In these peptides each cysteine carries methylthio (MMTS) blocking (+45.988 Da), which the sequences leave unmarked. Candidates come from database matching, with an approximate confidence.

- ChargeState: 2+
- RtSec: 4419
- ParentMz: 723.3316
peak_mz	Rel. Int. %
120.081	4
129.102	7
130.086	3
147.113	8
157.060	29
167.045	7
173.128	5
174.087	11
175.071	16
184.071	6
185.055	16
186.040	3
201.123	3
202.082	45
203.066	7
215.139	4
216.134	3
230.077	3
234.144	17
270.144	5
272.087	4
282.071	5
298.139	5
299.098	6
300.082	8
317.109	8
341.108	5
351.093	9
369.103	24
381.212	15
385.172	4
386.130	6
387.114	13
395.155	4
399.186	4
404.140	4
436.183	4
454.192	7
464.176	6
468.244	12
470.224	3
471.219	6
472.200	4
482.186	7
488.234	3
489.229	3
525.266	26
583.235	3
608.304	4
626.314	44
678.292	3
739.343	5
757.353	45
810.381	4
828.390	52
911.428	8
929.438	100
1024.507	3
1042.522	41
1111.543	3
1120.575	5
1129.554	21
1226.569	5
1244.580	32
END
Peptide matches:
  SNN[+0.9840]SITAMTGSFSK - 0.98
Modifications: deamidation on N3 | Formula: C59H96N16O24S | Monoisotopic mass: 1444.6504 Da | Explained intensity: 80% | Bond coverage: 12 of 13 | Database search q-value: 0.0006
Matched peaks:
147.113: y(1)
234.144: y(2)
381.212: y(3)
468.244: y(4)
525.266: y(5)
626.314: y(6)
757.353: y(7)
828.390: y(8)
929.438: y(9)
1042.522: y(10)
1129.554: y(11)
1244.580: y(12)
202.082: b(2)
317.109: b(3)
404.140: b(4)
129.102: y(1)-H2O
130.086: y(1)-NH3
216.134: y(2)-H2O
608.304: y(6)-H2O
739.343: y(7)-H2O
810.381: y(8)-H2O
911.428: y(9)-H2O
1024.507: y(10)-H2O
1111.543: y(11)-H2O
1226.569: y(12)-H2O
184.071: b(2)-H2O
185.055: b(2)-NH3
299.098: b(3)-H2O
300.082: b(3)-NH3
386.130: b(4)-H2O
387.114: b(4)-NH3
174.087: a(2)
173.128: internal SI-CO
175.071: internal N[+0.9840]S-CO
201.123: internal SI
203.066: internal N[+0.9840]S
215.139: internal IT
230.077: internal NN[+0.9840]
120.081: Imm-F

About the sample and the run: The sample was obtained from Marchantia polymorpha. Digestion: trypsin. Mass spectrometer: Orbitrap Exploris 480. Fragmentation method: HCD.